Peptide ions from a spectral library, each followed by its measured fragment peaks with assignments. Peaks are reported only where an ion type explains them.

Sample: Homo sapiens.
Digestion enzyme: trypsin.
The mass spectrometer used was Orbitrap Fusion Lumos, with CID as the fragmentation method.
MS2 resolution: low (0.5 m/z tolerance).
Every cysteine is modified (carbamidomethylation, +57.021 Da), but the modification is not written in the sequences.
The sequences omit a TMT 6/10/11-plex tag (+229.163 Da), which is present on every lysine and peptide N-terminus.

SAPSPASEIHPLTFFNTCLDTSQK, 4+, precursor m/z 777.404
376.27 [85] (y1)
504.29 [100] (y2)
591.38 [65] (y3)
692.46 [37] (y4)
708.97 [24] (b12^2)
750.38 [17] (b13-18^2)
759.53 [58] (b13^2)
789.38 [27] (y5-18)
807.39 [52] (y5)
823.95 [17] (b14-18^2)
906.96 [17] (b15^2)
920.48 [20] (y6)
963.59 [50] (b16^2)
1014.49 [23] (b17^2)
1094.21 [57] (b18^2)
1150.68 [54] (b19^2)
1208.24 [25] (b20^2)
Certainty: 99%

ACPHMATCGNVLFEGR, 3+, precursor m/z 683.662
348.36 [100] (b4^2)
413.91 [68] (b5^2)
449.48 [62] (b6^2)
461.20 [35] (b2)
508.30 [33] (y4)
621.34 [45] (y5)
665.52 [91] (b10^2)
695.40 [30] (b4)
715.14 [79] (b11^2)
771.59 [35] (b12^2)
891.51 [37] (y8)
1051.47 [29] (y9)
1152.50 [26] (y10)
1223.60 [25] (y11)
Certainty: 99%

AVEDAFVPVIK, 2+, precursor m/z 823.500
301.20 [9] (b1)
376.32 [29] (y1)
377.30 [6] (y1 M+1)
400.28 [10] (b2)
489.34 [18] (y2)
490.39 [7] (y2 M+1)
529.41 [15] (b3)
530.37 [6] (b3 M+1)
588.39 [5] (y3)
644.32 [49] (b4)
685.49 [100] (y4)
715.43 [17] (b5)
784.57 [16] (y5)
862.48 [35] (b6)
931.61 [11] (y6)
961.56 [56] (b7)
1002.73 [20] (y7)
1117.66 [7] (y8)
1157.71 [8] (b9)
1270.67 [5] (b10)
Certainty: 99%

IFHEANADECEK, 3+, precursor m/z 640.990
376.27 [28] (y1)
377.30 [6] (y1 M+1)
378.92 [23] (b4^2)
414.46 [30] (b5^2)
471.50 [49] (b6^2)
487.30 [3] (y2-18)
490.38 [10] (b2)
491.33 [4] (b2 M+1)
505.33 [26] (y2)
506.67 [39] (b7^2)
564.61 [100] (b8^2)
627.40 [12] (b3)
628.65 [24] (b9^2)
665.32 [39] (y3)
666.32 [20] (y3 M+1)
709.19 [23] (b10^2)
756.43 [7] (b4)
757.37 [4] (b4 M+1)
776.40 [10] (y4-18)
794.39 [26] (y4)
827.45 [7] (b5)
891.39 [3] (y5-18)
909.41 [24] (y5)
980.49 [8] (y6)
1094.52 [5] (y7)
Certainty: 99%